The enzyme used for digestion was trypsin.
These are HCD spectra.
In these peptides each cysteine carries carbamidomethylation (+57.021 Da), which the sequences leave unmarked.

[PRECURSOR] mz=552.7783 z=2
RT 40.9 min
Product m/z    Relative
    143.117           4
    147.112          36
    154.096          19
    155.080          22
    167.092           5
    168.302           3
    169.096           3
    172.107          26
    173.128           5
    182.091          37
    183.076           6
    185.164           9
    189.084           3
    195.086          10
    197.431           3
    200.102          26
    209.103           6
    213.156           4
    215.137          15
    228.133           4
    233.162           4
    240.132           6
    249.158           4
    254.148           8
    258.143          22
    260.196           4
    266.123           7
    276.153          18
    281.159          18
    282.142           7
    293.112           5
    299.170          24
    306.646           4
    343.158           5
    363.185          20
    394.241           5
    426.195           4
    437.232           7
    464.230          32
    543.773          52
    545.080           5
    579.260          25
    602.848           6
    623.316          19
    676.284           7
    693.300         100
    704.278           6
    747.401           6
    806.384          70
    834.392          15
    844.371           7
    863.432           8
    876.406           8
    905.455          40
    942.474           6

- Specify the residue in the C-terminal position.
  K = lysine.

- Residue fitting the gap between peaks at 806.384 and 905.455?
  The residue mass of valine (V) is 99.068, which matches the gap of 99.071.

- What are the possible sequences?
  QAVINDTSEK - firm

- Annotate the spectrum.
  {"147.112": "y1", "172.107": "a2", "182.091": "b2-H2O", "183.076": "b2-NH3", "185.164": "int VI-CO", "189.084": "int TS", "200.102": "b2", "213.156": "int VI", "228.133": "int IN", "258.143": "y2-H2O", "276.153": "y2", "281.159": "b3-H2O", "282.142": "b3-NH3", "299.170": "b3", "343.158": "int IND", "363.185": "y3", "394.241": "b4-H2O", "464.230": "y4", "543.773": "prec-H2O++", "579.260": "y5", "623.316": "b6-H2O", "693.300": "y6", "806.384": "y7", "905.455": "y8"}

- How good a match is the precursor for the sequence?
  -3.5 ppm, based on a calculated m/z of 552.7802.

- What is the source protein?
  UvrABC system protein C (uvrC, Q6MKS2, Bdellovibrio bacteriovorus), residues 246 to 255.

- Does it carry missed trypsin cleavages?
  Count: 0.